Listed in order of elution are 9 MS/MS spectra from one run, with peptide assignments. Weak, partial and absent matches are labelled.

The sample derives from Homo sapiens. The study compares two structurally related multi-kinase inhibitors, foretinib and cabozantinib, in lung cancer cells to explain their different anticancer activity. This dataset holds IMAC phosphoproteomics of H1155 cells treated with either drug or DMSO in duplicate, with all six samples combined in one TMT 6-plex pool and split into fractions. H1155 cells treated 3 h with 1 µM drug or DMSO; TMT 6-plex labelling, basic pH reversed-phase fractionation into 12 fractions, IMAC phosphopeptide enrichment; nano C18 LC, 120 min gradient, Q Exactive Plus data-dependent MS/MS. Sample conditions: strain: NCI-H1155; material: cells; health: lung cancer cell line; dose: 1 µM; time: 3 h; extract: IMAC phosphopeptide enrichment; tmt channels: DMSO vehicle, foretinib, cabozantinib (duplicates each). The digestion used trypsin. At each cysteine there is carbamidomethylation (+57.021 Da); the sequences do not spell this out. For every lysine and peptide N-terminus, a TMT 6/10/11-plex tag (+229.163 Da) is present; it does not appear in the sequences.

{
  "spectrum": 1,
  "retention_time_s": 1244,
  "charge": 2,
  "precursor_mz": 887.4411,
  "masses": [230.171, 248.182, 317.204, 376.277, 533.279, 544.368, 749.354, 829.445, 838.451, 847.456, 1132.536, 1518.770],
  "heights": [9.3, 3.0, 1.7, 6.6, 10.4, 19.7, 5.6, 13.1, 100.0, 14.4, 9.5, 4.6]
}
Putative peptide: STDSEVSQS(+79.97)PAK (75%); STDSEVS(+79.97)QSPAK (15%)
Localization is not certain.
Protein: CCR4-NOT transcription complex subunit 3 (CNOT3, O75175); Protein's organism: Homo sapiens
Assigned peaks for the first candidate: cleaved tag = 230.17, b_1 = 317.20, y_1 = 376.28, b_3 = 533.28, y_3 = 544.37, b_5 = 749.35, precursor-H3PO4++ = 838.45, b_9-H3PO4 = 1132.54

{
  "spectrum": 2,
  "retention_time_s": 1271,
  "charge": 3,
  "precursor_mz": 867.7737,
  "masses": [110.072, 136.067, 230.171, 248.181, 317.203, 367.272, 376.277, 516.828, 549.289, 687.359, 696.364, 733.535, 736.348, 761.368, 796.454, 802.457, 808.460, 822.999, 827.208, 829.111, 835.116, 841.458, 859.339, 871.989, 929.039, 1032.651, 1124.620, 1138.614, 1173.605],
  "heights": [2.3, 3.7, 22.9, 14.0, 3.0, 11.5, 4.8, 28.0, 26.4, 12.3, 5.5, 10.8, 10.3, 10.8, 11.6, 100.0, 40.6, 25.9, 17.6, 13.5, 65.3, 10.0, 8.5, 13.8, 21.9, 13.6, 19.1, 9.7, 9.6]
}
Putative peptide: SYS(+79.97)PDGKES(+79.97)PSDKK (90%)
Mass error: +1.7 ppm; Bond coverage: 5 of 13; Protein: Matrin-3 (MATR3, P43243); Protein's organism: Homo sapiens
Assigned peaks: cleaved tag = 230.17, b_1 = 317.20, y_2++ = 367.27, y_1 = 376.28, y_5++ = 516.83, b_3-H3PO4 = 549.29, y_2 = 733.54, b_9-H3PO4++ = 736.35, b_5-H3PO4 = 761.37, y_9-H3PO4++ = 823.00, precursor-H3PO4+++ = 835.12, b_5 = 859.34, y_9++ = 871.99, y_11-H3PO4++ = 929.04, y_5 = 1032.65

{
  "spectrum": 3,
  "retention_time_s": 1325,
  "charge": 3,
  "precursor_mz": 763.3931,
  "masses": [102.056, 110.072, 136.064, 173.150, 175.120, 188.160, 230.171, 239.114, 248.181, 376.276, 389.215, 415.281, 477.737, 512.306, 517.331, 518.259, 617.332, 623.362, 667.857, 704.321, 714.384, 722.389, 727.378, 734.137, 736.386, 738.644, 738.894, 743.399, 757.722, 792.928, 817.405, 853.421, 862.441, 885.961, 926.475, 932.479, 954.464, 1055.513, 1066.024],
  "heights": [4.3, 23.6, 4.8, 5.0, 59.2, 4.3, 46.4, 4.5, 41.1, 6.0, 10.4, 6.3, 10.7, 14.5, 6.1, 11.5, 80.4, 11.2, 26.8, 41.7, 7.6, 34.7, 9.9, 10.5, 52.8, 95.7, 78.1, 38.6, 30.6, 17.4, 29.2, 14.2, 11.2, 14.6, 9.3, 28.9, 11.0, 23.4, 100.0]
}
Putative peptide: LKECEDTHLGEEVDR (99%)
Mass error: +2.4 ppm; Bond coverage: 8 of 14; Protein: Nardilysin (NRDC, O43847); Protein's organism: Homo sapiens
Assigned peaks: E immonium = 102.06, H immonium = 110.07, y_1 = 175.12, cleaved tag = 230.17, int TH = 239.11, y_3 = 389.22, b_3++ = 415.28, y_8++ = 477.74, y_4 = 518.26, b_6++ = 617.33, b_7++ = 667.86, y_6 = 704.32, b_8-H2O++ = 727.38, b_8++ = 736.39, precursor-NH3+++ = 757.72, b_9++ = 792.93, y_7 = 817.41, b_11++ = 885.96, y_8 = 954.46, y_9 = 1055.51

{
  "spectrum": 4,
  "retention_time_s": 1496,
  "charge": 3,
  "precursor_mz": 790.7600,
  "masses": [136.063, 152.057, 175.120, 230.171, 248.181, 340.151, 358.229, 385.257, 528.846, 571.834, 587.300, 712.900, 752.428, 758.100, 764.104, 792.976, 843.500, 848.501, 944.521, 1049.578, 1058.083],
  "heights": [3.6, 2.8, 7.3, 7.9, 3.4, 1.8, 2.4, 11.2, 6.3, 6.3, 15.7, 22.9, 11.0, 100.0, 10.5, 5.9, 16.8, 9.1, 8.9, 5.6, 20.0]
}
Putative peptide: QNDTPKGPQPPTVS(+79.97)PIR (80%); QNDTPKGPQPPT(+79.97)VSPIR (5%)
Localization is not certain.
Protein: 28S rRNA (cytosine(4447)-C(5))-methyltransferase (NOP2, P46087); Protein's organism: Homo sapiens
Assigned peaks for the first candidate: y_1 = 175.12, cleaved tag = 230.17, b_1 = 358.23, y_3 = 385.26, b_6++ = 571.83, b_3 = 587.30, b_9++ = 712.90, b_10-H2O++ = 752.43, precursor-H3PO4+++ = 758.10, y_13-H3PO4++ = 792.98, y_14-H3PO4++ = 843.50, y_8-H3PO4 = 848.50, b_14-H3PO4++ = 944.52

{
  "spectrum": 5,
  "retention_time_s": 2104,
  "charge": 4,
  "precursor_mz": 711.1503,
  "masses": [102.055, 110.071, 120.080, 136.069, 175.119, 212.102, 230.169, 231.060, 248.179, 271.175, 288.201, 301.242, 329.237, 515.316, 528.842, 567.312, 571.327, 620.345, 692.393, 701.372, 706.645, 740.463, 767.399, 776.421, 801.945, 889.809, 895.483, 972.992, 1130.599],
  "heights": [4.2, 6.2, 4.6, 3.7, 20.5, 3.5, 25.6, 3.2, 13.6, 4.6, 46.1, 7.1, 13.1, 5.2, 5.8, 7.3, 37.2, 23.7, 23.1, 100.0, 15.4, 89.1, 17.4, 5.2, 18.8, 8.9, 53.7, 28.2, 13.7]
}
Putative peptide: VWHDKDKDTSSDPLLELR (90%)
Mass error: +2.8 ppm; Bond coverage: 8 of 17; Protein: WD repeat-containing protein 74 (WDR74, Q6RFH5); Protein's organism: Homo sapiens
Assigned peaks: E immonium = 102.06, H immonium = 110.07, y_1 = 175.12, cleaved tag = 230.17, y_2-NH3 = 271.18, y_2 = 288.20, a_1 = 301.24, b_1 = 329.24, b_2 = 515.32, b_8+++ = 571.33, b_6++ = 620.35, y_14+++ = 692.39, b_12+++ = 701.37, precursor-H2O++++ = 706.65, y_6 = 740.46, b_4 = 767.40, y_16+++ = 776.42, y_12++ = 801.95, y_10 = 1130.60

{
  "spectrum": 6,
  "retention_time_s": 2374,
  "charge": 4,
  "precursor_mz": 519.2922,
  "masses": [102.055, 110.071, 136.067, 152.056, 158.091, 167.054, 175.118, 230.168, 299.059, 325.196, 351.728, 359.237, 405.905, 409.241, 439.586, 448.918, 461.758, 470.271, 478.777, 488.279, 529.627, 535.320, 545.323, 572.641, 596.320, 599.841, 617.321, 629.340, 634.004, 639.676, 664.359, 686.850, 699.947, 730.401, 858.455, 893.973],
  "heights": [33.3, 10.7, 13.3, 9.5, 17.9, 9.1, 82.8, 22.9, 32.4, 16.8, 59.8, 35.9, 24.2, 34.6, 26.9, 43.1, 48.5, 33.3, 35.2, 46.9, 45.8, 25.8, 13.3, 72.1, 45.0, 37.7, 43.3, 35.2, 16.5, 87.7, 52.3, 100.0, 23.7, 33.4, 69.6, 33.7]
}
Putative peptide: KDDRIEELEEALR (99%)
Mass error: -3.6 ppm; Bond coverage: 10 of 12; Protein: ELKS/Rab6-interacting/CAST family member 1 (ERC1, Q8IUD2); Protein's organism: Homo sapiens
Assigned peaks: E immonium = 102.06, y_1-NH3 = 158.09, y_1 = 175.12, cleaved tag = 230.17, b_4+++ = 325.20, b_2++ = 351.73, y_3 = 359.24, b_6+++ = 405.91, b_3++ = 409.24, b_7+++ = 448.92, y_4-H2O = 470.27, b_4-NH3++ = 478.78, y_4 = 488.28, b_9+++ = 529.63, b_5-NH3++ = 535.32, b_10+++ = 572.64, b_11+++ = 596.32, b_6-NH3++ = 599.84, y_5 = 617.32, y_10++ = 629.34, b_7-NH3++ = 664.36, y_11++ = 686.85, y_6 = 730.40, b_10++ = 858.46, b_11++ = 893.97

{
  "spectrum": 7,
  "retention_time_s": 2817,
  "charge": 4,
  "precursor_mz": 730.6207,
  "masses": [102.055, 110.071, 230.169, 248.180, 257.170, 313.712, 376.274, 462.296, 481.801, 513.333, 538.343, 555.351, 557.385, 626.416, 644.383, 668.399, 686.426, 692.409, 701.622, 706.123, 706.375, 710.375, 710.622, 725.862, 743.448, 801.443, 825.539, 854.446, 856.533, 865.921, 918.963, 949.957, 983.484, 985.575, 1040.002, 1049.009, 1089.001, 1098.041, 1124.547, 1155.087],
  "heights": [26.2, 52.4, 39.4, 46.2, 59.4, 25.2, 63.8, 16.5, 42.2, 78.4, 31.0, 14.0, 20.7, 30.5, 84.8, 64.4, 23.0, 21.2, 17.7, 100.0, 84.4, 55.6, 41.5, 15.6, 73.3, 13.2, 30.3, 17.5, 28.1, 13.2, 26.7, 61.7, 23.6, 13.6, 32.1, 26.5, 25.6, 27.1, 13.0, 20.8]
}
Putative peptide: LTLEGLEEDDDDRVS(+79.97)PTVLHK (98%)
Mass error: -4.9 ppm; Bond coverage: 10 of 20; Protein: Glycerophosphocholine phosphodiesterase GPCPD1 (GPCPD1, Q9NPB8); Protein's organism: Homo sapiens
Assigned peaks: E immonium = 102.06, H immonium = 110.07, cleaved tag = 230.17, y_2++ = 257.17, y_3++ = 313.71, y_1 = 376.27, y_6++ = 462.30, y_2 = 513.33, b_3 = 557.39, y_3 = 626.42, b_4 = 686.43, precursor-H3PO4++++ = 706.12, precursor-H3PO4++++ isotope = 706.38, b_5 = 743.45, y_13-H3PO4++ = 854.45, b_6 = 856.53, b_13++ = 865.92, y_14-H3PO4++ = 918.96, b_15-H3PO4++ = 949.96, y_15-H3PO4++ = 983.48, b_7 = 985.58, b_17-H3PO4++ = 1049.01, b_19-H3PO4++ = 1155.09

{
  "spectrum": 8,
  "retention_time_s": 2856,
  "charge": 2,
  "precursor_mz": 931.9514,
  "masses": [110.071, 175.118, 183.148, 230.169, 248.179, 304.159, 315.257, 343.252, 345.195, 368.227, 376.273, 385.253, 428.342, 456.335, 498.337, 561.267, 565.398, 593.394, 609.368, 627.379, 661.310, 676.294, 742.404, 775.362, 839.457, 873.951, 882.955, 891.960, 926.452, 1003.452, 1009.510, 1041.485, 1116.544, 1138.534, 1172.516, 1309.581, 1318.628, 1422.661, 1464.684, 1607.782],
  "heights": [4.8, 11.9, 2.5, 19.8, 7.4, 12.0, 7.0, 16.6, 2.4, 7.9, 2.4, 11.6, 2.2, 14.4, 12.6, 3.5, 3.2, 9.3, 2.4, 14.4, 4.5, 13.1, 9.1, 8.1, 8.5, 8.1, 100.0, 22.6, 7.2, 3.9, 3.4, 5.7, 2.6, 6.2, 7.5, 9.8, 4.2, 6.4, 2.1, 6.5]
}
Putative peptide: LLHMDS(+79.97)DDEIPIR (99%)
Mass error: +1.8 ppm; Bond coverage: 9 of 12; Protein: Centrosome and spindle pole-associated protein 1 (CSPP1, Q1MSJ5); Protein's organism: Homo sapiens
Assigned peaks: H immonium = 110.07, y_1 = 175.12, cleaved tag = 230.17, a_1 = 315.26, b_1 = 343.25, y_3-NH3 = 368.23, y_3 = 385.25, a_2 = 428.34, b_2 = 456.34, y_4 = 498.34, a_3 = 565.40, b_3 = 593.39, y_5-H2O = 609.37, y_5 = 627.38, y_6 = 742.40, b_5 = 839.46, precursor-H3PO4++ = 882.96, y_8-H3PO4 = 926.45, y_9-H3PO4 = 1041.49, b_8-H3PO4 = 1138.53, y_10-H3PO4 = 1172.52, y_11-H3PO4 = 1309.58, y_12-H3PO4 = 1422.66

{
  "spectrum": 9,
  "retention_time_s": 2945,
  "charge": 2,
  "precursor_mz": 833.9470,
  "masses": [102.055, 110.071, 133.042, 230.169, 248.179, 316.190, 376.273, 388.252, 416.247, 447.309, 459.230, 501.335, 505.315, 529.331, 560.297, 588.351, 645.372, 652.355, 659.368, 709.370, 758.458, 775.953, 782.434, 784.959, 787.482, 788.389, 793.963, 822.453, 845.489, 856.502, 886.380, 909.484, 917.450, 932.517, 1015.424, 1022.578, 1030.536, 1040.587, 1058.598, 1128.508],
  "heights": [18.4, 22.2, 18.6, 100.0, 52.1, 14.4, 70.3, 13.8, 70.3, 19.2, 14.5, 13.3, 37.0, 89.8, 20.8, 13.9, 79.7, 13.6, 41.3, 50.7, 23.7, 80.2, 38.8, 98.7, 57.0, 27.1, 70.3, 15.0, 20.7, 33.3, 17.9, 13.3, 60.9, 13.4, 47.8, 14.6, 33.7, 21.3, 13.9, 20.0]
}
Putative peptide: WLPSS(+79.97)PSGVAK (90%); WLPS(+79.97)SPSGVAK (5%)
Localization is not certain.
Mass error: -6.1 ppm; Bond coverage: 5 of 10; Protein: MAX gene-associated protein (MGA, Q8IWI9); Protein's organism: Homo sapiens
Assigned peaks for the first candidate: cleaved tag = 230.17, y_1 = 376.27, a_1 = 388.25, b_1 = 416.25, y_2 = 447.31, a_2 = 501.34, b_2 = 529.33, b_5-H3PO4 = 782.43, precursor-H3PO4++ = 784.96, y_6 = 787.48, y_7-H3PO4 = 856.50, y_9-H3PO4 = 1040.59